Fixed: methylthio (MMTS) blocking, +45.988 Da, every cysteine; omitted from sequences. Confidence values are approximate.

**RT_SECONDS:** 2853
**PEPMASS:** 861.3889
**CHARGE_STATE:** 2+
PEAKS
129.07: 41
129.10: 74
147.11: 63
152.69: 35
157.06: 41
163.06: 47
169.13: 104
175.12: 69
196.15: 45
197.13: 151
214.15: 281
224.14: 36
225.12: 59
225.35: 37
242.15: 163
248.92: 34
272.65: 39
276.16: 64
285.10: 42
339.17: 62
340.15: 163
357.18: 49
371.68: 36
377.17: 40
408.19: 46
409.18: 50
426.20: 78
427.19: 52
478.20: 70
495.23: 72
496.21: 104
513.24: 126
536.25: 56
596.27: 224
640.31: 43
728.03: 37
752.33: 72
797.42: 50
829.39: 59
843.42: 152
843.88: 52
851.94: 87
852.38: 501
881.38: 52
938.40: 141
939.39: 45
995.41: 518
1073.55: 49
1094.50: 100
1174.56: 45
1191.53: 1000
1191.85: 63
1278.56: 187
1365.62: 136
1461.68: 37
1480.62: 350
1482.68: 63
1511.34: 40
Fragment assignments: 175.12 [y_1+ +R], 276.16 [y_2+ +T], 536.25 [y_4+ +EM], 752.33 [y_6+ +TD], 881.38 [y_7+ +E], 938.40 [y_8+ +G], 995.41 [y_9+ +G], 1094.50 [y_10+ +V], 1191.53 [y_11+ +P], 596.27 [y_11++], 1278.56 [y_12+ +S], 1365.62 [y_13+ +S], 1480.62 [y_14+ +D], 242.15 [b_2+ +QI], 357.18 [b_3+ +D], 224.14 [b_2-H2O+], 225.12 [b_2-NH3+], 339.17 [b_3-H2O+], 340.15 [b_3-NH3+], 426.20 [b_4-H2O+], 427.19 [b_4-NH3+], 513.24 [b_5-H2O+], 214.15 [a_2+], 852.38 [precursor-H2O++], 169.13 [internal-PV-CO], 197.13 [internal-PV]
Peptide: QIDSSPVGGETDEMTR
How sure: 0.99
Chemical formula: C68H112N20O30S
Mass error: +3.4 ppm
Matched intensity: 73%
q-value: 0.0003
Protein match: Protein transport protein sec16 (Sec16a, A0A8I5ZTA3)
Neutral mass: 1720.763 Da
Order not fixed by the main ion series: Q1-I2, T11-D12, E13-M14

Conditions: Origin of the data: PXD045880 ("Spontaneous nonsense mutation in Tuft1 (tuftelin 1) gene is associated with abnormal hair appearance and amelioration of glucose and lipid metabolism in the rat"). Sample species: Rattus norvegicus. Conditions of this sample: strain: BXH6 recombinant inbred; material: liver; genotype: wild type. The protease here was trypsin. Spectra were acquired by HCD fragmentation; the instrument was Orbitrap Exploris 480.